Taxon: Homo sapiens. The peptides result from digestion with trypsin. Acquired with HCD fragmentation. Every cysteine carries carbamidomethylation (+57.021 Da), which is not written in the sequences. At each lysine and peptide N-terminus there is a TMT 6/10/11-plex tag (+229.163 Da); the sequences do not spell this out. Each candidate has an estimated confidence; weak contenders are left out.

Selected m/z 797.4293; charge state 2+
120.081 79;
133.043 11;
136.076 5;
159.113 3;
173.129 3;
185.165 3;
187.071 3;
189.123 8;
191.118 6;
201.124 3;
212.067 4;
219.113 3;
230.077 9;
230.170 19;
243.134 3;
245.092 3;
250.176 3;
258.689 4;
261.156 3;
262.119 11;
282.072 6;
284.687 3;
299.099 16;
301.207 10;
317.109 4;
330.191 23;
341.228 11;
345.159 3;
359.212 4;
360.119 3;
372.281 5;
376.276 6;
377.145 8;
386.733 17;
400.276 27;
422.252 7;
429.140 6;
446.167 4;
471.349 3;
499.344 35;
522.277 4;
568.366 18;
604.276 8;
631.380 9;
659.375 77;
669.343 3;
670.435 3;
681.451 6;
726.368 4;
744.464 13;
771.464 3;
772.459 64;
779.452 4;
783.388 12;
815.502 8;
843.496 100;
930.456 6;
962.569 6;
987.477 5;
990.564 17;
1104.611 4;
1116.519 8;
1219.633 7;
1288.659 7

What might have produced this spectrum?
AVVCLAFNDSVLG
ID confidence: firm

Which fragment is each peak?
[(120.081, "imm. F"), (133.043, "imm. C(cam)"), (189.123, "y2"), (191.118, "internal AF-CO"), (219.113, "internal AF"), (230.077, "internal ND"), (230.170, "cleaved tag"), (262.119, "internal FN"), (299.099, "internal NDS-H2O"), (301.207, "b1"), (317.109, "internal NDS"), (345.159, "internal CLA"), (372.281, "a2"), (377.145, "internal FND"), (400.276, "b2"), (471.349, "a3"), (499.344, "b3"), (631.380, "a4"), (659.375, "b4"), (744.464, "a5"), (772.459, "b5"), (815.502, "a6"), (843.496, "b6"), (962.569, "a7"), (990.564, "b7"), (1104.611, "b8"), (1219.633, "b9"), (1288.659, "b10-H2O")]